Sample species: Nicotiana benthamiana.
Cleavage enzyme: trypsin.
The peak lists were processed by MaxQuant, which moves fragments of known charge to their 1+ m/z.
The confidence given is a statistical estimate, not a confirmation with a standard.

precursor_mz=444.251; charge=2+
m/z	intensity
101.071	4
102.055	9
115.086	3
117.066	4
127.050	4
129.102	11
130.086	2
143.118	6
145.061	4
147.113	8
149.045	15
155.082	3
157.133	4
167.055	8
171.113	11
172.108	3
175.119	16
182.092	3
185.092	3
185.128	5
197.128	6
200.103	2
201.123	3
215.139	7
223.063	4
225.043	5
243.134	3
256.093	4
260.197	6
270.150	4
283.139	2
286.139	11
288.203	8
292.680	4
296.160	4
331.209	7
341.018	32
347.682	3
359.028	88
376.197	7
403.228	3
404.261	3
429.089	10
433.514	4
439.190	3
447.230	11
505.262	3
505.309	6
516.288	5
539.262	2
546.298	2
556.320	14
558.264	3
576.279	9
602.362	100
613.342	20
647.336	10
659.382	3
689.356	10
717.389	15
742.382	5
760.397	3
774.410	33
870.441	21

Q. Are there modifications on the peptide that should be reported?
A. Nope.

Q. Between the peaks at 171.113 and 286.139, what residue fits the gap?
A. The match is aspartate (D): gap 115.026, residue mass 115.027.

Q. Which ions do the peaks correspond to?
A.
- y1, 175.119
- y3, 404.261
- y4, 505.309
- y5, 602.362
- y6, 717.389
- y7, 774.410
- b2, 171.113
- b3, 286.139
- y5-H2O^2, 292.680
- a2, 143.118

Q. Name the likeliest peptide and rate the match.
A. {"LGDPTTKR": "firm, 99%"}